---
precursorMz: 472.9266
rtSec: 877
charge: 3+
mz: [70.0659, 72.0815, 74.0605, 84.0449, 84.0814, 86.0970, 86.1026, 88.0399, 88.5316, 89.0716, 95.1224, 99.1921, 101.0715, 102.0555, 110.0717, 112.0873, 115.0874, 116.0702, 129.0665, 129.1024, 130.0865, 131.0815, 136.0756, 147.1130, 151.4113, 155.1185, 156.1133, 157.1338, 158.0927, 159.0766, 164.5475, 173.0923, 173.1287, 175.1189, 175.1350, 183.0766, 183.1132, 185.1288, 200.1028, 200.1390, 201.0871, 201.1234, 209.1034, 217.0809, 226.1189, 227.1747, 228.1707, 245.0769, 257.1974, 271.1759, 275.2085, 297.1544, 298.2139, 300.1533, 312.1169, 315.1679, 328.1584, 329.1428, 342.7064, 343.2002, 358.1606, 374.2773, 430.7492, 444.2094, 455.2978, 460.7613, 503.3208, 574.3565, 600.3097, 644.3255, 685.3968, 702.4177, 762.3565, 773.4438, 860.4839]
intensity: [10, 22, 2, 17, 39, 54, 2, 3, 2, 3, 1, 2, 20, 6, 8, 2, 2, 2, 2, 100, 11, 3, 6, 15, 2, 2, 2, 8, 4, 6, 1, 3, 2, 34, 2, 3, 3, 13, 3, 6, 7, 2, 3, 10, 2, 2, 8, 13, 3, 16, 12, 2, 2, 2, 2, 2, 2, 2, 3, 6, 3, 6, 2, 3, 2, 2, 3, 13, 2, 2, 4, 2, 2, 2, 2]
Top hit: AKDELSAQAEVKK
Estimated confidence: 99%
Modified residues: none | Monoisotopic mass: 1415.7620 Da | Bond coverage: 11 of 12 | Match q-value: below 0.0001 | Organism: Felis catus | Neutral mass: 1415.758 Da | Residues the ladder does not order: A1-K2
Peak labels:
* 129.1024 = y1-H2O
* 86.0970 = Imm-L/I
* 84.0814 = Imm-K-NH3
* 72.0815 = Imm-V
* 101.0715 = Imm-Q
* 84.0449 = Imm-E-H2O
* 147.1130 = y1
* 574.3565 = y5
* 275.2085 = y2
* 130.0865 = y1-NH3
* 102.0555 = Imm-E
* 200.1390 = b2
* 343.2002 = y6-NH3 2+
* 374.2773 = y3
* 685.3968 = y6-NH3
* 358.1606 = DEL internal
* 183.1132 = b2-NH3
* 503.3208 = y4
* 257.1974 = y2-H2O
* 444.2094 = b4
* 342.7064 = y6-H2O 2+
* 88.0399 = Imm-D
* 300.1533 = AEV internal
* 702.4177 = y6
* 315.1679 = b3
* 644.3255 = b6
* 430.7492 = y8 2+
* 297.1544 = b3-H2O
* 860.4839 = y8
* 74.0605 = y1 2+
* 773.4438 = y7

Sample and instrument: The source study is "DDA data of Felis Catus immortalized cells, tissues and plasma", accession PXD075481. The biological material was derived from Felis catus. Tissue homogenized in 8 M urea, reduced (TCEP), alkylated (iodoacetamide), trypsin digested, C18 cleaned; nanoLC DDA on Q Exactive HF, mostly 4 h gradients, three replicate runs per tissue. Sample details: material: brain tissue; health: healthy. Proteins were proteolysed with trypsin. Acquisition details: instrument Q Exactive HF, fragmentation HCD.